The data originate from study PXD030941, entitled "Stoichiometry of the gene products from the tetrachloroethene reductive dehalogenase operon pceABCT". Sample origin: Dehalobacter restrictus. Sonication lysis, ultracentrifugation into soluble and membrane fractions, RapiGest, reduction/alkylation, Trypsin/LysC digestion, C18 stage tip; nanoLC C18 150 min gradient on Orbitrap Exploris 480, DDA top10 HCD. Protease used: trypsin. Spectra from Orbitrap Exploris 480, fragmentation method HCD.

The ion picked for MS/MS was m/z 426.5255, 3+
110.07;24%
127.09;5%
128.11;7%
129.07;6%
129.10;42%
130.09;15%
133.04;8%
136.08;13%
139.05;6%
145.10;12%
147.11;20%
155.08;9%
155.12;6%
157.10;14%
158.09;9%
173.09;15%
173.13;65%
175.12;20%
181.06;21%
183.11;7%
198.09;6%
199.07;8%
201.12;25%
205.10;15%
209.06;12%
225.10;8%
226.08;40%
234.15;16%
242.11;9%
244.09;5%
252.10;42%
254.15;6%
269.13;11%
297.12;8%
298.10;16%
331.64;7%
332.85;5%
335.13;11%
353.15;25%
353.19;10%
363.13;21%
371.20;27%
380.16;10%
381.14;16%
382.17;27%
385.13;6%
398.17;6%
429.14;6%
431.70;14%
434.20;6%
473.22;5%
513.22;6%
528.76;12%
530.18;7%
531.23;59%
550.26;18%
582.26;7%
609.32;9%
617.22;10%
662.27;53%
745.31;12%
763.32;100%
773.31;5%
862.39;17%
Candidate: ENATVTMC(+57.02)HSK
Confidence: almost certain
Calculated monoisotopic mass: 1276.5540 Da
Precursor error: +0.5 ppm
Share of listed intensity explained: 65%
Backbone bonds with an ion: 8 of 10
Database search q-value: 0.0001
Precursor neutral mass: 1276.555 Da
Residues whose order the peaks leave open: E1-N2, A3-T4
Annotation: imm H 110.07 | y1-H2O 129.10 | y1-NH3 130.09 | imm C(cam) 133.04 | internal AT-CO 145.10 | y1 147.11 | internal AT-H2O 155.08 | internal AT 173.09 | internal TV-CO 173.13 | internal TV-H2O 183.11 | internal TV 201.12 | internal HS 225.10 | b2-H2O 226.08 | y2 234.15 | b2 244.09 | b3-H2O 297.12 | internal C(+57.02)H 298.10 | y5++ 331.64 | y3-H2O 353.19 | y3 371.20 | y6++ 382.17 | internal C(+57.02)HS 385.13 | b4-H2O 398.17 | internal MC(+57.02)H 429.14 | y7++ 431.70 | y8-H2O++ 473.22 | y4-H2O 513.22 | internal TMC(+57.02)H 530.18 | y4 531.23 | y5 662.27 | y6-H2O 745.31 | y6 763.32 | y7 862.39